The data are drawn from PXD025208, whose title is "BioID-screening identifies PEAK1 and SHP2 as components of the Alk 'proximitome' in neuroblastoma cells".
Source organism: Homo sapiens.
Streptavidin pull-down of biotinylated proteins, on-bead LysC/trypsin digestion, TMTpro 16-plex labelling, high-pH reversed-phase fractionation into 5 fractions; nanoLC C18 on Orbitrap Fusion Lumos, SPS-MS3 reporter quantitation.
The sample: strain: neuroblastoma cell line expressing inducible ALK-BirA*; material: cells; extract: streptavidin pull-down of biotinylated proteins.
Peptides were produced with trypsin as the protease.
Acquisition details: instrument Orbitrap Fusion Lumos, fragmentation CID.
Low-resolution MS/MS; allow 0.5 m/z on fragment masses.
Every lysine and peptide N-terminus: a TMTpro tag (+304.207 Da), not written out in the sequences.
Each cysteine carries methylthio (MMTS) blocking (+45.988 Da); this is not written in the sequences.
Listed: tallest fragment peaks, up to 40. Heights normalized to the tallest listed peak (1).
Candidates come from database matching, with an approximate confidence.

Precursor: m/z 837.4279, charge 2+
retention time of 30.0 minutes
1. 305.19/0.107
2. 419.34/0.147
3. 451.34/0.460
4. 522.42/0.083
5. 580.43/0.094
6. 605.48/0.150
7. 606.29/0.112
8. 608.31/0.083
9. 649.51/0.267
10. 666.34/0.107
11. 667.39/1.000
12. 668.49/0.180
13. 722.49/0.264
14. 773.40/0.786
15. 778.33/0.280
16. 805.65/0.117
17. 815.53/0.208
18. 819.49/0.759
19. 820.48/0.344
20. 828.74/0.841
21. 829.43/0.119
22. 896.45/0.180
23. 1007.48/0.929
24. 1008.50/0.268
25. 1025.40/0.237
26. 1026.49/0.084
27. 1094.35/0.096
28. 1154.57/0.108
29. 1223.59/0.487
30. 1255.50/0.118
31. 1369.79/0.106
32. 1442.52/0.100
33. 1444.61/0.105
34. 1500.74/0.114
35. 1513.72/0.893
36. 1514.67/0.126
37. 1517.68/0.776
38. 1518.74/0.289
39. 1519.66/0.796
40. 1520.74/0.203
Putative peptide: NTEENDSEK (very strong)
PTMs: only the fixed ones
Elemental formula: C56[13C]14H114N14[15N]4O28
Precursor error: +0.7 ppm
Bond coverage: 7 of 8
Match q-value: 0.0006
Protein match: Biorientation of chromosomes in cell division protein 1-like 1 (BOD1L1, Q8NFC6)
Location: 946-954
Protein's organism: Homo sapiens
Measured neutral mass: 1672.841 Da
Peak annotations: 419.34 b1, 451.34 y1, 580.43 y2, 649.51 b3 or y3-H2O, 667.39 y3, 668.49 y3 isotope, 778.33 b4, 828.74 parent-H2O++, 896.45 y5, 1007.48 b6, 1025.40 y6, 1026.49 y6 isotope, 1154.57 y7, 1223.59 b8, 1255.50 y8